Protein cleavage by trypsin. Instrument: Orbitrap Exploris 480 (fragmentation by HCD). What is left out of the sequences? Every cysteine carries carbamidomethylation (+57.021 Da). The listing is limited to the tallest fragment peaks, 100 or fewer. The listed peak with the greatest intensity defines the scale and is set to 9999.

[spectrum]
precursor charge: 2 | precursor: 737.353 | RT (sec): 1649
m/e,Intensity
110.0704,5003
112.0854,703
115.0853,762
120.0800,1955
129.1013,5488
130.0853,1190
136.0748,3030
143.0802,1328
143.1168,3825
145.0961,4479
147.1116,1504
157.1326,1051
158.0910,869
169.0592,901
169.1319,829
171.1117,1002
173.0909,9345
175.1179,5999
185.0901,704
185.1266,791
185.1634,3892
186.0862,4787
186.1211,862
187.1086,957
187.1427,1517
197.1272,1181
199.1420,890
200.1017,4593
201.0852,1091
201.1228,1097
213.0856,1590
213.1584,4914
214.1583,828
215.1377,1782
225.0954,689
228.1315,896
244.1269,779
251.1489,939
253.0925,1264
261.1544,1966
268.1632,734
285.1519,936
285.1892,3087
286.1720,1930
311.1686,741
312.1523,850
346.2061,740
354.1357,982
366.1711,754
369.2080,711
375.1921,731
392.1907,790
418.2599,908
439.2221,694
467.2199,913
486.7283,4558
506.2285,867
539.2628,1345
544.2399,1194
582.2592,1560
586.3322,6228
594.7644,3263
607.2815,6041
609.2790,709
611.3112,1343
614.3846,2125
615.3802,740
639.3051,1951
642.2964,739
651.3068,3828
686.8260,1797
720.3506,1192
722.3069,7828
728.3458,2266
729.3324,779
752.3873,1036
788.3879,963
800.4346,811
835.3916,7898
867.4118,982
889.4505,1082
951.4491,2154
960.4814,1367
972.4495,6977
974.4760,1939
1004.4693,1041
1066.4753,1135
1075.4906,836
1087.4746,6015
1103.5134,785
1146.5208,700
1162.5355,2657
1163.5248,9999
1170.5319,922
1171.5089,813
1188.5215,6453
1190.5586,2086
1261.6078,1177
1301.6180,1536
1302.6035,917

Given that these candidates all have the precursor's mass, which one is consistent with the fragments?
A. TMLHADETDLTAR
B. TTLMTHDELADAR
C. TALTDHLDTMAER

Answer: C

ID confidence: very strong, 99%
Peak assignments:
110.0704  imm H
112.0854  imm R-NH3
145.0961  a2
157.1326  internal AL-CO
158.0910  y1-NH3
173.0909  b2
175.1179  y1
185.1266  internal AL
187.1427  internal LT-CO
197.1272  internal LT-H2O
201.0852  internal AE
215.1377  internal LT
225.0954  internal DH-CO
251.1489  internal HL
253.0925  internal DH
268.1632  b3-H2O
286.1720  b3
354.1357  internal TDH
366.1711  internal DHL
369.2080  b4-H2O
375.1921  y3
467.2199  internal LTDH
486.7283  y8^2+
544.2399  y9^2+
594.7644  y10^2+
607.2815  y5
611.3112  a6
639.3051  b6
642.2964  y11-H2O^2+
651.3068  y11^2+
686.8260  y12^2+
722.3069  y6
728.3458  precursor-H2O^2+
752.3873  b7
835.3916  y7
867.4118  b8
972.4495  y8
1087.4746  y9
1170.5319  b11
1188.5215  y10